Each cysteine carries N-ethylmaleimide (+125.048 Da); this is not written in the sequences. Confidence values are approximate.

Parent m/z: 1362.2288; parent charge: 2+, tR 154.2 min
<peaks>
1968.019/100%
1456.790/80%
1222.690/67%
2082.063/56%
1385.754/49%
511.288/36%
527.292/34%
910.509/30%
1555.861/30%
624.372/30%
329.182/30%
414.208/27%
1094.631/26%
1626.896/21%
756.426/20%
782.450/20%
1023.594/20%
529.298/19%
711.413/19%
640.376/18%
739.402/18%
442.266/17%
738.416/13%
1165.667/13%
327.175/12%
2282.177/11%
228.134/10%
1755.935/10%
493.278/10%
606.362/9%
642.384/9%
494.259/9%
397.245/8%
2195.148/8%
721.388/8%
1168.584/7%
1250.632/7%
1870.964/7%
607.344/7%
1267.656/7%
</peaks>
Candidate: TLNLSINPDEAVAYGAAIQAAILSGDK[+8.0142] (confidence 0.99)
Modified residues: a heavy SILAC label on K27
Monoisotopic mass: 2722.4269 Da
Precursor mass error: +5.9 ppm
Organism: Drosophila melanogaster
Observed mass: 2722.443 Da
Order taken from the database: T1-N3, G25-K27
Matched peaks:
ion	m/z
y3+ +GDK[+8.0142]	327.175
y4+ +S	414.208
y5+ +L	527.292
y6+ +I	640.376
y7+ +A	711.413
y8+ +A	782.450
y9+ +Q	910.509
y10+ +I	1023.594
y11+ +A	1094.631
y12+ +A	1165.667
y13+ +G	1222.690
y14+ +Y	1385.754
y15+ +A	1456.790
y16+ +V	1555.861
y17+ +A	1626.896
y18+ +E	1755.935
y19+ +D	1870.964
y20+ +P	1968.019
y21+ +N	2082.063
y22+ +I	2195.148
y23+ +S	2282.177
b3+ +TLN	329.182
b4+ +L	442.266
b5+ +S	529.298
b6+ +I	642.384
b7+ +N	756.426
b11+	1168.584
b12+ +V	1267.656
b5-H2O+	511.288
b6-H2O+	624.372
b7-H2O+	738.416
b7-NH3+	739.402
b12-NH3+	1250.632
internal LN	228.134

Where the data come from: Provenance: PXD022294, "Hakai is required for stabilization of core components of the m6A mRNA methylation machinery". The sample originates from Drosophila melanogaster. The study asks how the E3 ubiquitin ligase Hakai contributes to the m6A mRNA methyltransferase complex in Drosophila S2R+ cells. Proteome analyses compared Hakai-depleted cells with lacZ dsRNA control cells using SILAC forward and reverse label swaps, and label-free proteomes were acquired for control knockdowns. Sample details: strain: S2R+; material: cells; silac mix: Hakai knockdown (heavy) vs lacZ control knockdown (light), forward. Digested with trypsin. Measured on Q Exactive Plus (HCD).